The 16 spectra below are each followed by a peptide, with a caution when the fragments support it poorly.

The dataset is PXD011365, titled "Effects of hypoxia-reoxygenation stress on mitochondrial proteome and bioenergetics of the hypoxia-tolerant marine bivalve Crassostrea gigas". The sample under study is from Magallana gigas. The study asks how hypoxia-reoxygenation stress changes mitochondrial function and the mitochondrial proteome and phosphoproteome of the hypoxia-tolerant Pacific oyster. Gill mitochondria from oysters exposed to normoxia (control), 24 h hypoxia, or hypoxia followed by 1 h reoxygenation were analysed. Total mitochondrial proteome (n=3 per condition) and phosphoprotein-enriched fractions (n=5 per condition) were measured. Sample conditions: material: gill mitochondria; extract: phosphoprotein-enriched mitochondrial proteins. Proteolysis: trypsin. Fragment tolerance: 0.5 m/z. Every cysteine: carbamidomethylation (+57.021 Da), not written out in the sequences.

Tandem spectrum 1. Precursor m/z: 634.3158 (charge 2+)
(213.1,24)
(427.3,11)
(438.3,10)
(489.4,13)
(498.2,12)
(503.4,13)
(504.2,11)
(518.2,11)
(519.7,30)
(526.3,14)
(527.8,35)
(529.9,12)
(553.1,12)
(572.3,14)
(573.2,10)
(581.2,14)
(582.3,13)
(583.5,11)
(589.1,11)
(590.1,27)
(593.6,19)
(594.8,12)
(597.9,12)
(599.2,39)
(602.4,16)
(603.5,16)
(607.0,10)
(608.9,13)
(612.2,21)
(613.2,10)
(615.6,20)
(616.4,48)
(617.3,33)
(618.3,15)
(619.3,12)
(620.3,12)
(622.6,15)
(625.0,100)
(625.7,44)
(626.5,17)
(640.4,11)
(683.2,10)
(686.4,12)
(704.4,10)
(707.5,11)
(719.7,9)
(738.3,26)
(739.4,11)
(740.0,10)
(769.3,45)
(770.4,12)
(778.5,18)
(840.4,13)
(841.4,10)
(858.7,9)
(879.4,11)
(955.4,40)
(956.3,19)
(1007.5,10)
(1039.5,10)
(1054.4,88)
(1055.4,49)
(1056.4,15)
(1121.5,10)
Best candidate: no reliable match

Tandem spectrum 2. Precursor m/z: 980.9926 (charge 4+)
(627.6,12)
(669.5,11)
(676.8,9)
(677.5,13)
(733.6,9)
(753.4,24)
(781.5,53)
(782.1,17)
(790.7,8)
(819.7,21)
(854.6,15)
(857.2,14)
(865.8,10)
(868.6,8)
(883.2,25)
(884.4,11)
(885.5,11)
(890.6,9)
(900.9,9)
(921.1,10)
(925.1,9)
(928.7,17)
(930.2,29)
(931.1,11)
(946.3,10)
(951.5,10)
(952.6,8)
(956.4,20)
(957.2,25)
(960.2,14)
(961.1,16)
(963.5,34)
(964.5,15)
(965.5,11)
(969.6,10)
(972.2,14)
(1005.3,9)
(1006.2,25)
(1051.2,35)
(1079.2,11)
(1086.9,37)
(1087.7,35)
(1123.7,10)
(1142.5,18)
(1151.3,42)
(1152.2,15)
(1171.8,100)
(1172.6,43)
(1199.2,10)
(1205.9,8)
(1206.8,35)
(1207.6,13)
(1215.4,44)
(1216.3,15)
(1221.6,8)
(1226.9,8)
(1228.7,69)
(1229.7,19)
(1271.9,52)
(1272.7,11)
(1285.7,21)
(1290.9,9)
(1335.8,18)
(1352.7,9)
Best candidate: no reliable match

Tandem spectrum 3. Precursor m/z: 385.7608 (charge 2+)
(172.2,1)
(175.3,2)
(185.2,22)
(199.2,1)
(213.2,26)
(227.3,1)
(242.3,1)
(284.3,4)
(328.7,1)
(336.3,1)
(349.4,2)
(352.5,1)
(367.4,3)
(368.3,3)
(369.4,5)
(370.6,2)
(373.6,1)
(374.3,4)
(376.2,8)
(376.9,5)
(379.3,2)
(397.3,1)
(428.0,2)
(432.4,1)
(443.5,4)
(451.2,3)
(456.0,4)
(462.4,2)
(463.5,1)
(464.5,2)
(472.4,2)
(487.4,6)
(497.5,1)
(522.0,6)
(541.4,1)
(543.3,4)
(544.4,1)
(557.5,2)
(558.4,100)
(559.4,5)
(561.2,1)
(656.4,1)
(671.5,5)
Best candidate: VLAIGGLK
ID confidence: moderate
Fragment assignments:
558.4 → y(6)
213.2 → b(2)
185.2 → a(2)
487.4 → y(5)
559.4 → y(6) 13C
671.5 → y(7)
374.3 → y(4)
284.3 → b(3)

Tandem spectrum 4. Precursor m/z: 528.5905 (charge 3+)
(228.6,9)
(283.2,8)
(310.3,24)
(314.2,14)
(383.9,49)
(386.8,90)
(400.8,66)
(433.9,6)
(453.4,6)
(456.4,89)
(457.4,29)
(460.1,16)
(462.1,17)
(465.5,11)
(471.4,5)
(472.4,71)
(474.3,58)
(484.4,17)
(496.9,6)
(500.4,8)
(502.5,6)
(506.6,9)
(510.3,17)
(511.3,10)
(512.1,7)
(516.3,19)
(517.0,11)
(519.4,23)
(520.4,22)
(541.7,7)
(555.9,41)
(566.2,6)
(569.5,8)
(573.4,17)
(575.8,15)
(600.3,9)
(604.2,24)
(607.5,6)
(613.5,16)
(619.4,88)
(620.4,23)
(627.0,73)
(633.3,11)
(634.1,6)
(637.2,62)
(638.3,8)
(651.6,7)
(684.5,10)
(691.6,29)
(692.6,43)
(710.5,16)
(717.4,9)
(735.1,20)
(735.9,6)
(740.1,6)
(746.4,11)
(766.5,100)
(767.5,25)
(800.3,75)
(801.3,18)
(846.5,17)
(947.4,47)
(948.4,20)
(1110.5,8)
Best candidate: unknown

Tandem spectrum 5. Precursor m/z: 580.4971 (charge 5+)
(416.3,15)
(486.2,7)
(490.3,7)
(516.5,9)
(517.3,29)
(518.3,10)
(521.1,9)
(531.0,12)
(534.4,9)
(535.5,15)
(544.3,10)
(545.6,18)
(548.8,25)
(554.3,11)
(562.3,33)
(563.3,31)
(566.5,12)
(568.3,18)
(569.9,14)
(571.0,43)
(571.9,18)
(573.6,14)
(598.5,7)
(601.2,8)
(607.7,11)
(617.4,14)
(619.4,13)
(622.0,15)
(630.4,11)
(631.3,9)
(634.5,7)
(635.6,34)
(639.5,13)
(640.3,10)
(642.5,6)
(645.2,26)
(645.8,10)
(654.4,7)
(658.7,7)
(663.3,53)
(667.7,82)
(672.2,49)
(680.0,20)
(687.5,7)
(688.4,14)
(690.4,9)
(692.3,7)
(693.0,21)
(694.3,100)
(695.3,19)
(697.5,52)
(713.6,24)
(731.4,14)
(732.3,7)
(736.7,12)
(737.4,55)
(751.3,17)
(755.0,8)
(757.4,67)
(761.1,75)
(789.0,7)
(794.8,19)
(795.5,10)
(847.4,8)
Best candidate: ITQFEAEFLDHVKGHQQEMLTQIR
ID confidence: moderate
Fragment assignments:
694.3 → y(17)^3+
757.4 → b(19)^3+
737.4 → y(18)^3+
517.3 → y(4)
416.3 → y(3)
619.4 → b(5)
630.4 → y(5)
518.3 → y(4) 13C
690.4 → b(6)
490.3 → b(4)
642.5 → y(10)^2+

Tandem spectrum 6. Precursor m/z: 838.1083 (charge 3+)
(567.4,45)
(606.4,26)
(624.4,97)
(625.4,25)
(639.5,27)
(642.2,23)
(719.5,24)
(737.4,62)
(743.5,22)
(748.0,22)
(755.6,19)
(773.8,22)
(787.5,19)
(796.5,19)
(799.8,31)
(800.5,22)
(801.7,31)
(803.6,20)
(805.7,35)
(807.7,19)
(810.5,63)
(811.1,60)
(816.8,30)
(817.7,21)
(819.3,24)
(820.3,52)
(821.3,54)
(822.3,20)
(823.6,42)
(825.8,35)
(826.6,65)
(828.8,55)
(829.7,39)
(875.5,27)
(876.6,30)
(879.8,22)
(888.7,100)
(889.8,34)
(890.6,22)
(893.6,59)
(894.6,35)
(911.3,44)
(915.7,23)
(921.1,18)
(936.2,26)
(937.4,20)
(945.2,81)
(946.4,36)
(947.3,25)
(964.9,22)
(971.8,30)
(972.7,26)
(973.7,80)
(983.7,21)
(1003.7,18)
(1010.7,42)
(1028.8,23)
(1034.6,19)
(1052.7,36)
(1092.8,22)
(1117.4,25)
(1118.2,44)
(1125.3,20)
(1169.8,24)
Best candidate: no confident match

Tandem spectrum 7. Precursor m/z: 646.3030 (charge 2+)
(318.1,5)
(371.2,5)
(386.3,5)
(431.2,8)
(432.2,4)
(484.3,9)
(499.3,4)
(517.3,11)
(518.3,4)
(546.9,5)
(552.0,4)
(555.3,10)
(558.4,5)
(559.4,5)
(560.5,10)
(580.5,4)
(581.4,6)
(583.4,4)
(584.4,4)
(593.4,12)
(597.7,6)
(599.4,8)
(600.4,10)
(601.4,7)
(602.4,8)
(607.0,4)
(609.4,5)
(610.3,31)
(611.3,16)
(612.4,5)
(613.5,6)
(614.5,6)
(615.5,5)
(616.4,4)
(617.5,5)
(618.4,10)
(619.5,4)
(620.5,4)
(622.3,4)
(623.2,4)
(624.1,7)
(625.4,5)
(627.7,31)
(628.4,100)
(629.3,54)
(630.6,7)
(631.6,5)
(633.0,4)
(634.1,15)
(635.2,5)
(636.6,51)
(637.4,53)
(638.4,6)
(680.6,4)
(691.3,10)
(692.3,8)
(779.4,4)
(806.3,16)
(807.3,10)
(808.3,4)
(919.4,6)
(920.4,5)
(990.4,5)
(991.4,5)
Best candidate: none found

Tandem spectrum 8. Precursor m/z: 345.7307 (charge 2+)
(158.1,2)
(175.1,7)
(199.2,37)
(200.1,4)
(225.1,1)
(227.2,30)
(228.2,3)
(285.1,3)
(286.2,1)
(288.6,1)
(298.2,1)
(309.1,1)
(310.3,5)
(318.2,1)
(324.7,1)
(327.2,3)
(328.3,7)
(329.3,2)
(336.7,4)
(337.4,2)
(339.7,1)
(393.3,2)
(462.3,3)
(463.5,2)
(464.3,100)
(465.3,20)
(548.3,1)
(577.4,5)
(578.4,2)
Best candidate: no reliable match

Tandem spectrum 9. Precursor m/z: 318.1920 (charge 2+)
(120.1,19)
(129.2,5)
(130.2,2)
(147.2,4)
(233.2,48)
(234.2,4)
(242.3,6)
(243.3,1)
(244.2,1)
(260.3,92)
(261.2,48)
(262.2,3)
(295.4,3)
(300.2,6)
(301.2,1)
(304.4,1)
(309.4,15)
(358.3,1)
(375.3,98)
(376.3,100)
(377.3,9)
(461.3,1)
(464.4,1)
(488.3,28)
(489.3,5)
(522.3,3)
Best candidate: no reliable match

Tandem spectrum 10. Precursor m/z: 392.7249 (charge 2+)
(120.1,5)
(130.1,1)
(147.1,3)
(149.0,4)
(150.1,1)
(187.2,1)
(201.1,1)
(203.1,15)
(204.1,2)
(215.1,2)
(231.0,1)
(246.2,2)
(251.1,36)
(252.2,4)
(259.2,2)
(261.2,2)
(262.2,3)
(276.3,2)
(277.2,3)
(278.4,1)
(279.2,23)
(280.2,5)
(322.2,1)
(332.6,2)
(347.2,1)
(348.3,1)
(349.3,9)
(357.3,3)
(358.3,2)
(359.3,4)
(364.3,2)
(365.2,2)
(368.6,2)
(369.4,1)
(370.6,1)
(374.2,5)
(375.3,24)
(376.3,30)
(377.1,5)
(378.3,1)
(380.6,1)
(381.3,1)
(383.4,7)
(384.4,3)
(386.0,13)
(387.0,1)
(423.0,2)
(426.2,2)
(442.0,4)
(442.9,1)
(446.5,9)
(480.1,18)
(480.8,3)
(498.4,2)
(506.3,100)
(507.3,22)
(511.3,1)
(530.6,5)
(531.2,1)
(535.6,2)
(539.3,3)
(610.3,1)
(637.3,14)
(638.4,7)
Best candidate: RPGDIAR
ID confidence: very low
Fragment assignments:
359.3 → y(3)
539.3 → b(5)
426.2 → b(4)
246.2 → y(2)

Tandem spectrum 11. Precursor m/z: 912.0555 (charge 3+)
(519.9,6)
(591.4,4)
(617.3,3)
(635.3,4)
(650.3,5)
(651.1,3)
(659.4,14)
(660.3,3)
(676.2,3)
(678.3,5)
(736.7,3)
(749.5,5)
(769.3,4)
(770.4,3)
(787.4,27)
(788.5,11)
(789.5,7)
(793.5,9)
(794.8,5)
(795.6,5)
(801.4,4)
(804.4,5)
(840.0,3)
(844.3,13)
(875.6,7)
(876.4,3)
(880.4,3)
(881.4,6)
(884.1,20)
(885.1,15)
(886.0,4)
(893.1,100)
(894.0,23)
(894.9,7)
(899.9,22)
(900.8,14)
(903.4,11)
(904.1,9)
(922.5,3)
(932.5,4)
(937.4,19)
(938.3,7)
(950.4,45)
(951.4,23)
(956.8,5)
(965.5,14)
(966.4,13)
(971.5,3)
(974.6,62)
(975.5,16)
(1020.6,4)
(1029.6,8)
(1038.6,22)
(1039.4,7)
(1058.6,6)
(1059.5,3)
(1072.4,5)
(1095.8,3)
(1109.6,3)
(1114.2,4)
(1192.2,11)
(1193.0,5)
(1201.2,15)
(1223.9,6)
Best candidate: unidentified

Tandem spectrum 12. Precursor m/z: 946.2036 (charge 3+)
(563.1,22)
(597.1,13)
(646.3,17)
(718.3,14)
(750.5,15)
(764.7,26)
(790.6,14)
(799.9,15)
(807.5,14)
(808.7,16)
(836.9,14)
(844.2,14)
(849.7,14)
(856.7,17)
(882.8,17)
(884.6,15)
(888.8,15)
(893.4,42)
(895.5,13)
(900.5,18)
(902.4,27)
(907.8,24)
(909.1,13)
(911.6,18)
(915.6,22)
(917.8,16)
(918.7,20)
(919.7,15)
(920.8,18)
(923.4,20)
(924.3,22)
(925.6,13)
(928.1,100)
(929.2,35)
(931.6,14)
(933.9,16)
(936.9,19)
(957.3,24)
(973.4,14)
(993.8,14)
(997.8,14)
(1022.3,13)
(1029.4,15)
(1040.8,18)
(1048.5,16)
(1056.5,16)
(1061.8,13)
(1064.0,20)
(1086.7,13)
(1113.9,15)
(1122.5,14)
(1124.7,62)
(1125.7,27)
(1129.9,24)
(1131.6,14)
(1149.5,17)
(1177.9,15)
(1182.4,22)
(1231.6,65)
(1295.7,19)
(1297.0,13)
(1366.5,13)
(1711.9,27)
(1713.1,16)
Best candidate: unassigned

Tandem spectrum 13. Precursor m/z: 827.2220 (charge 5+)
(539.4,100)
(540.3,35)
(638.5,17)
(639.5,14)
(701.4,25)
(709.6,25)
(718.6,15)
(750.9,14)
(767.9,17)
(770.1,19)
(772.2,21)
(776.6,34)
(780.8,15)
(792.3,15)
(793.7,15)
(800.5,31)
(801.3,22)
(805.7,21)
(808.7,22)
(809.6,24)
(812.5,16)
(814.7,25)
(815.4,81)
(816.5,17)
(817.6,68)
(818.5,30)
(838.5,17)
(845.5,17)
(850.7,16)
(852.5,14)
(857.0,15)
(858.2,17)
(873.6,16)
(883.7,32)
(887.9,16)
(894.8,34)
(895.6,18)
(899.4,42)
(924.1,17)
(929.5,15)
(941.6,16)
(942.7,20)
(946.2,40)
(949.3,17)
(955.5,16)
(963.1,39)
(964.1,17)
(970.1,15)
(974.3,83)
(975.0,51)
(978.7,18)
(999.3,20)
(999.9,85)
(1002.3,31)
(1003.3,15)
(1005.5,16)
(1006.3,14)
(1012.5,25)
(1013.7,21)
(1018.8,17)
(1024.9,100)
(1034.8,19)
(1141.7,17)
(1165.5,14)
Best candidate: no reliable match

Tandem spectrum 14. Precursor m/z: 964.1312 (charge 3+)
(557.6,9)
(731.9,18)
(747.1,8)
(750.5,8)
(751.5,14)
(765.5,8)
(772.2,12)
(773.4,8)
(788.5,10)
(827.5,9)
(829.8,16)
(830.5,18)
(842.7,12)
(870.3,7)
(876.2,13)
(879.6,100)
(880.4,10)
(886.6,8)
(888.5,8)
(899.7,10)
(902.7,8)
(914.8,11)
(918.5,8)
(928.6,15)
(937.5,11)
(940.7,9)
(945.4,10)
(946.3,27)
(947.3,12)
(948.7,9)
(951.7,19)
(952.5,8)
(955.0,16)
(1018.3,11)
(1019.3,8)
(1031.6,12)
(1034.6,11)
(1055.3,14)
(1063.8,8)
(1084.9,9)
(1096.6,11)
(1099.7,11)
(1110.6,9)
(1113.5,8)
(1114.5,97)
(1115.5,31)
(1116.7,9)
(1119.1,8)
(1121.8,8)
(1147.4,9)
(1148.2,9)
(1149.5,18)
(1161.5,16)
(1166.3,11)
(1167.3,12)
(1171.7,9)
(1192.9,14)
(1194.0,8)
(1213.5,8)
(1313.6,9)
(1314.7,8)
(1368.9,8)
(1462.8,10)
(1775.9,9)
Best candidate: no peptide assigned

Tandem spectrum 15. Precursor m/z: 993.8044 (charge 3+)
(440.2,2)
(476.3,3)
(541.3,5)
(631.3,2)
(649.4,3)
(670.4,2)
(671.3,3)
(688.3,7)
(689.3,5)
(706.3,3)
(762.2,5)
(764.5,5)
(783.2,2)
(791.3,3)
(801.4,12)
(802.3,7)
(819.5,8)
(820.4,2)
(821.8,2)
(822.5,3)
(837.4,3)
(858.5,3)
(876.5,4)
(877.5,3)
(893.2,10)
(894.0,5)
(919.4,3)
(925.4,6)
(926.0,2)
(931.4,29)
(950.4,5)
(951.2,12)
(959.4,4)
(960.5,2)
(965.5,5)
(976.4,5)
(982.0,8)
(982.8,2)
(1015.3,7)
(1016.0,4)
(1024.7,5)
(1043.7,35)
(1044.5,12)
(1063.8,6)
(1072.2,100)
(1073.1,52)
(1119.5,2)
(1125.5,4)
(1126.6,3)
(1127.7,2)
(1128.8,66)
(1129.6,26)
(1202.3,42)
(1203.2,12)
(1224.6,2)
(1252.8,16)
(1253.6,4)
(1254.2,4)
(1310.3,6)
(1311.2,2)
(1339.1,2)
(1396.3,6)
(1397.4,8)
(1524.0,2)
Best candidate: unidentified

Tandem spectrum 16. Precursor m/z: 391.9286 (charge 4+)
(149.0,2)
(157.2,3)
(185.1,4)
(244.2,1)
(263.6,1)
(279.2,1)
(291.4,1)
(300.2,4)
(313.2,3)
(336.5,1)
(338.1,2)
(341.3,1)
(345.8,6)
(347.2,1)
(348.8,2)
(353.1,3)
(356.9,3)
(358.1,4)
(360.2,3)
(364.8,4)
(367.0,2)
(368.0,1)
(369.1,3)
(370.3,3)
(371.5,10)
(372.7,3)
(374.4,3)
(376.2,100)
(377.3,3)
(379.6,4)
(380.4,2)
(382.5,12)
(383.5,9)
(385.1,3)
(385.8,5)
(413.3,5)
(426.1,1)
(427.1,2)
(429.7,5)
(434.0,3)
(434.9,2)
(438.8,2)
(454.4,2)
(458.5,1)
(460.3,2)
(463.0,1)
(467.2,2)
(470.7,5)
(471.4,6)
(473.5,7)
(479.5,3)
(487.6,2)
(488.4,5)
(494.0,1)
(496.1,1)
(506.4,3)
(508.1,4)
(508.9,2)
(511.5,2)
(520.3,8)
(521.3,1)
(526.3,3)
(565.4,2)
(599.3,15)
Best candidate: unassigned